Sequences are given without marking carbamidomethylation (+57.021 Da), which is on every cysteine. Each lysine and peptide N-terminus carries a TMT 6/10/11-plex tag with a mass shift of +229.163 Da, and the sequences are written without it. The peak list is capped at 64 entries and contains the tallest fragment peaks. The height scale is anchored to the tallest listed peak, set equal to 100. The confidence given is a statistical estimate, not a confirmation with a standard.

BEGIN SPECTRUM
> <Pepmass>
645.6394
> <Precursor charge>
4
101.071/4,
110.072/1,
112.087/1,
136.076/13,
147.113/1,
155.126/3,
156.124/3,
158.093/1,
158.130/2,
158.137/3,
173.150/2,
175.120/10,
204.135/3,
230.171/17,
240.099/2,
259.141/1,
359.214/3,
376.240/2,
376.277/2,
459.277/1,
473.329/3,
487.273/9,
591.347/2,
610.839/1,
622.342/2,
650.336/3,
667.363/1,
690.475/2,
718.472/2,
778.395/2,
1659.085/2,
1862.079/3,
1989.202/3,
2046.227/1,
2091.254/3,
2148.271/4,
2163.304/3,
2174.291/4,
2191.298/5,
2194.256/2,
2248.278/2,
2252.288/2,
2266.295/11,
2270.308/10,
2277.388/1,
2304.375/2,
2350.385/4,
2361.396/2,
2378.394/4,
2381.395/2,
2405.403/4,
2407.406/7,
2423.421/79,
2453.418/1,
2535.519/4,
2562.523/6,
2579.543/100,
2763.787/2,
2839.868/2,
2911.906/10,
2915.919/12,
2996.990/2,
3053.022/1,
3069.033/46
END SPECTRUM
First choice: MKPKKENSETTLTR
Match probability: 90%
PTMs: only the fixed ones; Monoisotopic mass: 2578.5288 Da; Precursor error: -0.1 ppm; Matched intensity: 35%; Bonds covered: 6 of 13; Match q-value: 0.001; Organism: Homo sapiens; Measured neutral mass: 2578.528 Da
Peak annotations: Imm-R-NH3 = 112.087, y1-NH3 = 158.093, y1 = 175.120, whole tag = 230.171, y2-NH3 = 259.141, y5 = 591.347, a2 = 690.475, b2 = 718.472, b6 = 1659.085, y12 = 1862.079, b9 = 1989.202, a11 = 2163.304, b11 = 2191.298, b12 = 2304.375, precursor = 2579.543

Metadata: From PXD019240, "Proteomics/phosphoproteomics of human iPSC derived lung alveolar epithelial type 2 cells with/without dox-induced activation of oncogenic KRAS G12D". Sampled organism(s): Homo sapiens. Experimental condition: strain: iPSC line with NKX2-1 GFP and SFTPC tdTomato reporters; material: iPSC-derived alveolar epithelial type 2 cells; genotype: doxycycline-inducible KRAS G12D in AAVS1; extract: whole proteome; tmt mix: doxycycline vs vehicle. Protease: trypsin. These spectra were measured on Q Exactive HF-X. The software merged each recognised isotope cluster into one peak at charge 1.